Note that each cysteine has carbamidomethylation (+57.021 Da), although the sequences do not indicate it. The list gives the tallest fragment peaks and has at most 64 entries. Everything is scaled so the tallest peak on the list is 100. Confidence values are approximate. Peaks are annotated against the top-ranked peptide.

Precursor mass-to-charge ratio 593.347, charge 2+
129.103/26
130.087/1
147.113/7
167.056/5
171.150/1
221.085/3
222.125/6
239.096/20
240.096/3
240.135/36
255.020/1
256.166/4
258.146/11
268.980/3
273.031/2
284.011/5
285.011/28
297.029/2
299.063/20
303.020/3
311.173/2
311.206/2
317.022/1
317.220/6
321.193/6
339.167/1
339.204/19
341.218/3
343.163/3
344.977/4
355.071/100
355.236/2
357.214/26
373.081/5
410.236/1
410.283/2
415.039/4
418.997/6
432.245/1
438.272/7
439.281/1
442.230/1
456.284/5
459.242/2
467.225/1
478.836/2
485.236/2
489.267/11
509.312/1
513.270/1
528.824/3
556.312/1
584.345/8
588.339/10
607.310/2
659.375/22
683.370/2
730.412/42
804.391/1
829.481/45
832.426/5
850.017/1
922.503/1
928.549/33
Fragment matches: {"y1": 147.113, "y3": 317.220, "y4": 432.245, "y5": 489.267, "y6": 588.339, "y7": 659.375, "y8": 730.412, "y9": 829.481, "y10": 928.549, "y11 2+": 528.824, "b2": 258.146, "b3": 357.214, "b4": 456.284, "y1-H2O": 129.103, "y1-NH3": 130.087, "b2-H2O": 240.135, "b3-H2O": 339.204, "b4-H2O": 438.272, "b5-H2O": 509.312, "b10-H2O": 922.503, "parent-H2O 2+": 584.345, "internal VVAA": 341.218, "internal AVGD": 343.163}
Peptide matches:
1. (+42.01)-SKVVAAVGDAVK | almost certain, 99%
Monoisotopic mass: 1184.6765 Da
Explained intensity: 56%
Protein: Hemoglobin subunit zeta (HBZ, P02008)
Measured neutral mass: 1184.679 Da
Stretches of unproven order: A10-V11

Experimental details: Material from Homo sapiens was analysed. The technique used to fragment the peptides was HCD.